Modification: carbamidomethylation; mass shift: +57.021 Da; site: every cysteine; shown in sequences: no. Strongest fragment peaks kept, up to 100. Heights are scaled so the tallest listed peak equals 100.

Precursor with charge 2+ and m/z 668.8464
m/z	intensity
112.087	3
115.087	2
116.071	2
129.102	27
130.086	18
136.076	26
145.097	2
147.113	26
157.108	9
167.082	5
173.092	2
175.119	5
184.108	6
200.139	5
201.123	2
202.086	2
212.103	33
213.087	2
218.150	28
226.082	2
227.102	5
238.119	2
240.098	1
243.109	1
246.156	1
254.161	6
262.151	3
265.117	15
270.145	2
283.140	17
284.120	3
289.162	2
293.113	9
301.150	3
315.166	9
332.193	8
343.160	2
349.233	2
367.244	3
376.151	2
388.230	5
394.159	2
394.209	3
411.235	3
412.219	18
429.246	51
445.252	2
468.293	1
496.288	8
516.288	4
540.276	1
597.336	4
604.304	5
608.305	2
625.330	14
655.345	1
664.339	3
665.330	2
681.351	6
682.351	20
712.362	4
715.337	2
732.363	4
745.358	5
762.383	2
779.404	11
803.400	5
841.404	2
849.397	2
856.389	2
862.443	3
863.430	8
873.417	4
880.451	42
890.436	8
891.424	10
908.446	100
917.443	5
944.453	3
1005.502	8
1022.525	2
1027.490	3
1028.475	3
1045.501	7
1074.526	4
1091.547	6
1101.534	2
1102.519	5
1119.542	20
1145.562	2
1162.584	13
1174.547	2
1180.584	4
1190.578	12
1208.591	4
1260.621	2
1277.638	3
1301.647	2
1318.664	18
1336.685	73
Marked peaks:
ion	m/z
Imm-R-NH3	112.087
y1-H2O	129.102
y1-NH3	130.086
y1	147.113
internal-PN-CO	184.108
y2-H2O	200.139
y2-NH3	201.123
internal-PN	212.103
y2	218.150
internal-PE	227.102
b2	254.161
internal-PNA	283.140
y3-NH3	315.166
y3	332.193
b3-H2O	349.233
b3	367.244
y4-H2O	411.235
y4-NH3	412.219
y4	429.246
a4	468.293
b4	496.288
y5-H2O	540.276
a5	597.336
b5-NH3	608.305
b5	625.330
y6	655.345
b6-H2O	664.339
b6-NH3	665.330
b6	682.351
y7	712.362
b7-NH3	762.383
b7	779.404
y8	841.404
a8	880.451
b8-H2O	890.436
b8-NH3	891.424
b8	908.446
b9	1005.502
a10	1091.547
b10-H2O	1101.534
b10-NH3	1102.519
b10	1119.542
y11-H2O	1162.584
y11	1180.584
b11	1190.578
prec	1336.685
Peptide matches: {"RPLEEGPEPNAK": "high, 99%"}
Modifications: none | Formula: C57H93N17O20 | Monoisotopic mass: 1335.6783 Da | Matched intensity: 74% | Cleavages seen: 11 of 11

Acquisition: The study's record names Spodoptera frugiperda and Trichoplusia ni. Peptides were generated by digestion with trypsin. Peaks come from MaxQuant's processed lists, in which most multiply charged fragments are given as 1+.